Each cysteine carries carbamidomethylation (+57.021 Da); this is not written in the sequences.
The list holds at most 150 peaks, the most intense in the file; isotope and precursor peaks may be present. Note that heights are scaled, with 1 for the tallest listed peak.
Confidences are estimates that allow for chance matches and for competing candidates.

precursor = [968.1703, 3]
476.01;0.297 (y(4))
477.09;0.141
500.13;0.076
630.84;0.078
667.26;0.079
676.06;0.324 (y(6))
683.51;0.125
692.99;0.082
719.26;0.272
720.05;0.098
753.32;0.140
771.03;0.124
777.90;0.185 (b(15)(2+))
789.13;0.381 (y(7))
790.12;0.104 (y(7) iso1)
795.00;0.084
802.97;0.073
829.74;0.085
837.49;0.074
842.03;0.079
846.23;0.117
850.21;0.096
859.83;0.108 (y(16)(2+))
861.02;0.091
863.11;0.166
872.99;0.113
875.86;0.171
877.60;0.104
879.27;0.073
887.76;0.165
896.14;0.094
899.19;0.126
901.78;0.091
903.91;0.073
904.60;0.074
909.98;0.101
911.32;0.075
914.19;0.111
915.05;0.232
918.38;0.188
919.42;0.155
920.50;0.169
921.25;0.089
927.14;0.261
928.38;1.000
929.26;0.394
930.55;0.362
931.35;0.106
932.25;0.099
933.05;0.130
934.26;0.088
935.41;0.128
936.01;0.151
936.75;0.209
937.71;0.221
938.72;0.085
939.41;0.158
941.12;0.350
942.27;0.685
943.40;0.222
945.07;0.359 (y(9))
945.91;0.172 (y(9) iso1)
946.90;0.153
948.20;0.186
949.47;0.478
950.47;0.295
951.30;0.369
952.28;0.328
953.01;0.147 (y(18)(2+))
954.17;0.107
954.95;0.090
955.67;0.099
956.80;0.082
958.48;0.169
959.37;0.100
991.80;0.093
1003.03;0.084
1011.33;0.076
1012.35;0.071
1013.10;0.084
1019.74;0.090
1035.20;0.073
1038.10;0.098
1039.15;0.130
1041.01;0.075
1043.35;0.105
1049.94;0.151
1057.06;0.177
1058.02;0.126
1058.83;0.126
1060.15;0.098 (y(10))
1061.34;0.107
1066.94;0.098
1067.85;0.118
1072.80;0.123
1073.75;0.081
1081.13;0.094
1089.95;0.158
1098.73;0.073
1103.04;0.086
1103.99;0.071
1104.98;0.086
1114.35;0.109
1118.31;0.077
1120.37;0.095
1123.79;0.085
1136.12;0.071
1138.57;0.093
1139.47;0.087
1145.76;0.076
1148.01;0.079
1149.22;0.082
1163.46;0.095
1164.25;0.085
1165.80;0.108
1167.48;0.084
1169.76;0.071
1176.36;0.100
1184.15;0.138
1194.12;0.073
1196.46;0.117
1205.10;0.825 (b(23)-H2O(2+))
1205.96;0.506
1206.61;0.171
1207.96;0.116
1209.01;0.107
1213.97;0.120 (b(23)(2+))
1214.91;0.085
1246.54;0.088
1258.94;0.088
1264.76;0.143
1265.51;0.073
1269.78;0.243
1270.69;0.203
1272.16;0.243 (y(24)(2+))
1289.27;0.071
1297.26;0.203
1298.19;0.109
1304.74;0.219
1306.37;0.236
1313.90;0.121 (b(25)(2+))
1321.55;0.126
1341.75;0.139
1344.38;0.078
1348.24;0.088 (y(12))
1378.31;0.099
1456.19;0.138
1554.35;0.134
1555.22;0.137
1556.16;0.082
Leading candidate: FVLPENANIDAISAVCQDGVLTVTVEK (99%)
Elemental formula: C127H208N32O43S | Intensity explained: 16% | Bond coverage: 10 of 26 | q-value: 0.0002 | Measured neutral mass: 2901.489 Da | Order not shown by the fragments: F1-L3, P4-I9, D10-A11, I12-V15, C16-Q17, G19-V20, T22-V23, T24-V25, E26-K27

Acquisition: The peptides result from digestion with trypsin. The experiment used CID for fragmentation. Fragment tolerance: 0.5 m/z.